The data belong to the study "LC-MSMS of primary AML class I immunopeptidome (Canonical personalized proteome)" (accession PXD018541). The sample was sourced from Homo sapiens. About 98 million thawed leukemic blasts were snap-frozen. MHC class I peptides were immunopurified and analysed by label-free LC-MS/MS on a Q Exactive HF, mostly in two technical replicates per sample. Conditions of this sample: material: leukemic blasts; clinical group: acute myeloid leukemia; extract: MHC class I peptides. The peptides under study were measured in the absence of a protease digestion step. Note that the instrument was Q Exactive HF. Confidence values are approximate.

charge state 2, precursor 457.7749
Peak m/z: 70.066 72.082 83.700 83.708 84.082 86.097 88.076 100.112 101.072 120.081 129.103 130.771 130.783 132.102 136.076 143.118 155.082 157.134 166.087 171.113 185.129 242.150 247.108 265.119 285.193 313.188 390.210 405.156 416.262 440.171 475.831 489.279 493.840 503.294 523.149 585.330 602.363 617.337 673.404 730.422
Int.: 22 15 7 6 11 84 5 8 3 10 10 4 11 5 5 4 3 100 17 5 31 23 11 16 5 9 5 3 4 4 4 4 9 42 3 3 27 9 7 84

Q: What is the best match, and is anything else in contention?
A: ALGAVSQRI, 0.99

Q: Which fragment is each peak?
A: {"a2": 157.13, "y7": 730.42, "immonium L/I": 86.10, "y4": 503.29, "b2": 185.13, "y5": 602.36, "b3": 242.15, "immonium V": 72.08, "b4": 313.19, "y6": 673.40, "a4": 285.19, "int LG": 171.11, "y1": 132.10, "int LG-CO": 143.12, "y3": 416.26, "immonium Q": 101.07}

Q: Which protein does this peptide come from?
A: Protein PIMREG (PIMREG, Q9BSJ6), residues 92 to 100.